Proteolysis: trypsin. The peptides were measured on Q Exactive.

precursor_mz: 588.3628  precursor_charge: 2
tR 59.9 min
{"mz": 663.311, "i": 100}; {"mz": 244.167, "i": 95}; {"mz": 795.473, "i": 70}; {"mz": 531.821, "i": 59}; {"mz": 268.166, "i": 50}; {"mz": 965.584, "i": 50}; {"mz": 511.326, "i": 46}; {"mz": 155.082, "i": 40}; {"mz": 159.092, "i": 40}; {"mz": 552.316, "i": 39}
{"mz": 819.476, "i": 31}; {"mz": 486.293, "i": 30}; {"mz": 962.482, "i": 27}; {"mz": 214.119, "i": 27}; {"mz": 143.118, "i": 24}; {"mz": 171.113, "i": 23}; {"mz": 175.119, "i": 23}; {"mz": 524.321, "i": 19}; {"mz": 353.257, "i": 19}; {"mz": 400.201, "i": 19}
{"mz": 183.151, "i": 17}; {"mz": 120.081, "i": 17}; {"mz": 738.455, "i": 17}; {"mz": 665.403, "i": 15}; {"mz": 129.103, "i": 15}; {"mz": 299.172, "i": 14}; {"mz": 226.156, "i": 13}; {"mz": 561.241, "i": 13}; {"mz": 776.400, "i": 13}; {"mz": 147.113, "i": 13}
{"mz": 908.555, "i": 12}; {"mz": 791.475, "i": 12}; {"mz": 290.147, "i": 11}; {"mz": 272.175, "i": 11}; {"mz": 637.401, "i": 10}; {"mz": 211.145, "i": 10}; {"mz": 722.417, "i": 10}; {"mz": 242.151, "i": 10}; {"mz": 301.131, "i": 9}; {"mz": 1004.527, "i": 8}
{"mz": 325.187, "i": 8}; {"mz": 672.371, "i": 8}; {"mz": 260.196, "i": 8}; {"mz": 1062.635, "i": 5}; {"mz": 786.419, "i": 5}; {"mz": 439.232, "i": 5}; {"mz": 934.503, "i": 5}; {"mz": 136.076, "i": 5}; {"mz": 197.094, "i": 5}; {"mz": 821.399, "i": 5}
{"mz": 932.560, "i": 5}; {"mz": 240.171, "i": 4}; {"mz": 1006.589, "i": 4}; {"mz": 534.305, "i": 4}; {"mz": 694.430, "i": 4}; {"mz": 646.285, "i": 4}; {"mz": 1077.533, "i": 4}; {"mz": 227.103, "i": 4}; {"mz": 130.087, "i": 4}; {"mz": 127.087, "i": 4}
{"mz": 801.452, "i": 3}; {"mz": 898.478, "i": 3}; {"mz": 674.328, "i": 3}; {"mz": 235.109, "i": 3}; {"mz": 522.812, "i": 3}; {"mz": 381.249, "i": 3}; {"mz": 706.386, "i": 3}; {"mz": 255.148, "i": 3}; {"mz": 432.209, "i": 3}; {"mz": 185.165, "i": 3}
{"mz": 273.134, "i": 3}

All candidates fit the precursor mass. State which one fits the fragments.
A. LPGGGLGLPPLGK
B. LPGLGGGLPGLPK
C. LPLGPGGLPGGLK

Answer: B, LPGLGGGLPGLPK. How many b and y ions does each candidate match? 11 for A, 16 for B and 8 for C.

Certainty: secure, 99%
Peak assignments: 127.09: internal PG-28; 129.10: y1-18; 130.09: y1-17; 143.12: internal GL-28; 147.11: y1; 155.08: internal PG; 171.11: internal GL; 183.15: a2; 211.15: b2; 226.16: y2-18; 240.17: a3; 244.17: y2; 268.17: b3; 325.19: internal PGLG; 353.26: a4; 381.25: b4; 439.23: internal PGLGGG; 511.33: y5; 524.32: a7; 531.82: y12^2; 534.31: b7-18; 552.32: b7; 637.40: a8; 665.40: b8; 738.46: y8; 791.48: a10; 795.47: y9; 819.48: b10; 908.56: y10; 932.56: b11; 965.58: y11; 1062.64: y12
Probable second peptide in the scan: VNWIPFEDR, charge 2, m/z 588.30; its peaks: 175.12: y1; 214.12: b2; 290.15: y2; 400.20: b3; 663.31: y5; 776.40: y6; 962.48: y7